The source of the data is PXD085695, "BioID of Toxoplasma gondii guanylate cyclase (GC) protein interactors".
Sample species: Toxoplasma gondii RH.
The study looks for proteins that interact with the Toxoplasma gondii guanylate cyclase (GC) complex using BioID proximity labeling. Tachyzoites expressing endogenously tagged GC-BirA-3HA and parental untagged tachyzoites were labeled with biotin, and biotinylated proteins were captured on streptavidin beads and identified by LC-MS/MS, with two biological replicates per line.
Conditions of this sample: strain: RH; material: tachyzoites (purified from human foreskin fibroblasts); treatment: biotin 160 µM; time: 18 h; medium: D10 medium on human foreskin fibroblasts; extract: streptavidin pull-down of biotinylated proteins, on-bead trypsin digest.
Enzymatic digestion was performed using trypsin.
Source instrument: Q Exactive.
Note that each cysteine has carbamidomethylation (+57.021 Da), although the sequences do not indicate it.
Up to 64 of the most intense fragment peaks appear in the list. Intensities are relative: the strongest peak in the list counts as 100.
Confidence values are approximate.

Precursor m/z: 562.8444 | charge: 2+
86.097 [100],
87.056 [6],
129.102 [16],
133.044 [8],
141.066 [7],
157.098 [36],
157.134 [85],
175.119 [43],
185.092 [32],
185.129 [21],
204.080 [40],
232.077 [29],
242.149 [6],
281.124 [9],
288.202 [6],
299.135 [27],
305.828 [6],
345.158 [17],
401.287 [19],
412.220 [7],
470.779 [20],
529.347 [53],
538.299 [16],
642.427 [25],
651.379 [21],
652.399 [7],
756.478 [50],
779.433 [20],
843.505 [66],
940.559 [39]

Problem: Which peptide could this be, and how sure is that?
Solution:
* ALPSNIQIIR (99%)

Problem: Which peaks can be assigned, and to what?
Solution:
m/z 175.12: y1
m/z 288.20: y2
m/z 401.29: y3
m/z 529.35: y4
m/z 642.43: y5
m/z 756.48: y6
m/z 843.51: y7
m/z 940.56: y8
m/z 470.78: y8²⁺
m/z 185.13: b2
m/z 157.13: a2
m/z 157.10: int(PS-CO)
m/z 185.09: int(PS)
m/z 242.15: int(IQ)
m/z 281.12: int(PSN-H2O)
m/z 299.14: int(PSN)
m/z 412.22: int(LPSN)
m/z 86.10: Imm-L/I
m/z 87.06: Imm-N

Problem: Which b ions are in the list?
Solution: b2.

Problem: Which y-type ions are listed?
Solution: y1, y2, y3, y4, y5, y6, y7 and y8.